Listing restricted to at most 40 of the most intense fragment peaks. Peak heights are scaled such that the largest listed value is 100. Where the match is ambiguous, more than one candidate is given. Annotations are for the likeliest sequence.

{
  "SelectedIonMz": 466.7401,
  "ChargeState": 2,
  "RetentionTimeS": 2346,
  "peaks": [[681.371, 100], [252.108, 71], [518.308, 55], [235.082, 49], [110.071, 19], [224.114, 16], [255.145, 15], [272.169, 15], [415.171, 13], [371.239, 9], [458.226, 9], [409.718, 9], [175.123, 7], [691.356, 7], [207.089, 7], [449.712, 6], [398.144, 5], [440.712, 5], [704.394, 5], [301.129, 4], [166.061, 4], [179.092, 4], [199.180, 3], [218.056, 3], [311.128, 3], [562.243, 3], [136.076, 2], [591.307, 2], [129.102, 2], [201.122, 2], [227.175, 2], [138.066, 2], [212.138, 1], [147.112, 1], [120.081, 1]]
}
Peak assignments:
y5	681.371
b2	252.108
y4	518.308
b2-17	235.082
imm(H)	110.071
a2	224.114
y2-17	255.145
y2	272.169
b3	415.171
y3	371.239
prec-17^2	458.226
y6^2	409.718
b3-17	398.144
int. HY	301.129
b4	562.243
imm(Y)	136.076
imm(F)	120.081
Peptide call: NHYFVPR (confidence 99%)
PTMs: none
Monoisotopic mass: 931.4664 Da
Matched intensity: 85%
Backbone bonds with an ion: 5 of 6
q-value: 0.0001
Neutral mass: 931.466 Da

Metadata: Proteolysis: trypsin. The instrument in this experiment was LTQ Orbitrap Elite.